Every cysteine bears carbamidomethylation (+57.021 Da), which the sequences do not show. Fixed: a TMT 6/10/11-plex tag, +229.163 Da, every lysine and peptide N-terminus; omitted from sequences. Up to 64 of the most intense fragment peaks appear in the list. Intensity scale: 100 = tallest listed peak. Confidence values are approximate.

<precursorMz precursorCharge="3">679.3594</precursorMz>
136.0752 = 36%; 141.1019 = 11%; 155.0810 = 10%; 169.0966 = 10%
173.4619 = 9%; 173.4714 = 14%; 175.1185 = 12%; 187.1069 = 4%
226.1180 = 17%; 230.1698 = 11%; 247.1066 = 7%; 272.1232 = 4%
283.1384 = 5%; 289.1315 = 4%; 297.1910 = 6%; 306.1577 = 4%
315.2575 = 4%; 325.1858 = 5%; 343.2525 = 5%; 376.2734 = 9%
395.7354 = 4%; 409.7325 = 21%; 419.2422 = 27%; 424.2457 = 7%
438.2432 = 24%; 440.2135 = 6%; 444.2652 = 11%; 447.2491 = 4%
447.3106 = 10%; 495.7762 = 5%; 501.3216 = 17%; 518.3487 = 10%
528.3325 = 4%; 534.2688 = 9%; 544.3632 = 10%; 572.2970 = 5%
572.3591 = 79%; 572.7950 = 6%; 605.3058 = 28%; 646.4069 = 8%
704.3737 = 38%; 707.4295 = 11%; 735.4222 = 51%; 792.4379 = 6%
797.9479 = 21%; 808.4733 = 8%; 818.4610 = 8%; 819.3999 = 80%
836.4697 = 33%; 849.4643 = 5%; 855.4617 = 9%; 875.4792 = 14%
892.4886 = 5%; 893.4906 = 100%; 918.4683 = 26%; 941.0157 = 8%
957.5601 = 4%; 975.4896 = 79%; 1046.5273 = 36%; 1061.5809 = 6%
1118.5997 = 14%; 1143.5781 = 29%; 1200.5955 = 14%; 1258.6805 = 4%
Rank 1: IGTAYTGPAGVDVADLMR (confidence 99%)
Modifications: only the fixed ones
Chemical formula: C86[13C]4H147N22[15N]O28S
Calculated mass: 2035.0611 Da
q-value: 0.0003
Precursor neutral mass: 2035.056 Da
Residues whose order the peaks leave open: G2-T3
Peak labels:
136.0752 = 36% = Y immonium; 141.1019 = 11% = internal PA-CO; 155.0810 = 10% = internal GP; 169.0966 = 10% = internal PA
173.4619 = 9% = n/a; 173.4714 = 14% = n/a; 175.1185 = 12% = y1; 187.1069 = 4% = n/a
226.1180 = 17% = internal GPA; 230.1698 = 11% = tag ion; 247.1066 = 7% = n/a; 272.1232 = 4% = internal GVD
283.1384 = 5% = internal GPAG; 289.1315 = 4% = y2-NH3; 297.1910 = 6% = n/a; 306.1577 = 4% = y2
315.2575 = 4% = a1; 325.1858 = 5% = internal PAGV; 343.2525 = 5% = b1; 376.2734 = 9% = n/a
395.7354 = 4% = n/a; 409.7325 = 21% = n/a; 419.2422 = 27% = y3; 424.2457 = 7% = n/a
438.2432 = 24% = n/a; 440.2135 = 6% = internal PAGVD; 444.2652 = 11% = n/a; 447.2491 = 4% = n/a
447.3106 = 10% = n/a; 495.7762 = 5% = n/a; 501.3216 = 17% = b3; 518.3487 = 10% = n/a
528.3325 = 4% = n/a; 534.2688 = 9% = y4; 544.3632 = 10% = a4; 572.2970 = 5% = y11(2+)
572.3591 = 79% = b4; 572.7950 = 6% = y11(2+) 13C; 605.3058 = 28% = y5; 646.4069 = 8% = n/a
704.3737 = 38% = y6; 707.4295 = 11% = a5; 735.4222 = 51% = b5; 792.4379 = 6% = n/a
797.9479 = 21% = n/a; 808.4733 = 8% = a6; 818.4610 = 8% = b6-H2O; 819.3999 = 80% = y7
836.4697 = 33% = b6; 849.4643 = 5% = n/a; 855.4617 = 9% = n/a; 875.4792 = 14% = b7-H2O
892.4886 = 5% = n/a; 893.4906 = 100% = b7; 918.4683 = 26% = y8; 941.0157 = 8% = n/a
957.5601 = 4% = n/a; 975.4896 = 79% = y9; 1046.5273 = 36% = y10; 1061.5809 = 6% = b9
1118.5997 = 14% = b10; 1143.5781 = 29% = y11; 1200.5955 = 14% = y12; 1258.6805 = 4% = n/a

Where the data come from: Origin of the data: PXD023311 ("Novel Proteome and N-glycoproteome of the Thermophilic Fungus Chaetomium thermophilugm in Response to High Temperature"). Source species: Thermochaetoides thermophila. The sample: strain: CGMCC 3.17990; material: mycelium; medium: CCM medium; time: 3 days growth; temperature: 30, 50 and 55 °C mixed in one TMT set; fraction: 8. Protease used: trypsin. Run on Q Exactive Plus, fragmented with HCD.